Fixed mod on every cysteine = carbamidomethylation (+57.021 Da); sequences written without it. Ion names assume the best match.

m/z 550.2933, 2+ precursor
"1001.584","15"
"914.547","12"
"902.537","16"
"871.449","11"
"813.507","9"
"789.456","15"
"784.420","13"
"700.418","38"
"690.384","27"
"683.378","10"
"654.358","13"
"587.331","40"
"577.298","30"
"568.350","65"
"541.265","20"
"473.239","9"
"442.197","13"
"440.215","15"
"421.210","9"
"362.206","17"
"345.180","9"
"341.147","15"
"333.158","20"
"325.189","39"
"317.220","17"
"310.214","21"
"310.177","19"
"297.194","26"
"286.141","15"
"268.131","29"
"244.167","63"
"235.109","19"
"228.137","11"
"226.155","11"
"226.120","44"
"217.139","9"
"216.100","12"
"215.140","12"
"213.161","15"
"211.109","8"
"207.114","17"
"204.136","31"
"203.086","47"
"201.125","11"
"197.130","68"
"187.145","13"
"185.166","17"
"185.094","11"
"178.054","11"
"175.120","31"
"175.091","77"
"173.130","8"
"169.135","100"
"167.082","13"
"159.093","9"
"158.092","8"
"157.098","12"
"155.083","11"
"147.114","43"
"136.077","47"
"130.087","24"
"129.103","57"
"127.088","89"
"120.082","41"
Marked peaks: 147.114 (y1 +K); 244.167 (y2 +P); 568.350 (y6); 683.378 (y7 +D); 784.420 (y8 +T); 203.086 (b2 +AM); 129.103 (y1-H2O); 130.087 (y1-NH3); 226.155 (y2-H2O); 175.091 (a2); 226.120 (internal PGA); 228.137 (internal GAV); 325.189 (internal PGAV); 341.147 (internal DPGA)
Interpretation: AMLTDPGAVPK (prob. 99%)
Calculated mass: 1098.5743 Da | Precursor error: -2.1 ppm | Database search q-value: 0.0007 | Species: Homo sapiens | Precursor neutral mass: 1098.572 Da | Residues the ladder does not order: A1-M2, P6-V9

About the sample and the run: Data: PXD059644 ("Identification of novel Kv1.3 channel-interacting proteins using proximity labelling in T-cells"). The sample material stems from Homo sapiens. Digest: trypsin. Tandem mass spectra were obtained on Q Exactive. Note that fragments of known charge are reported as if singly charged.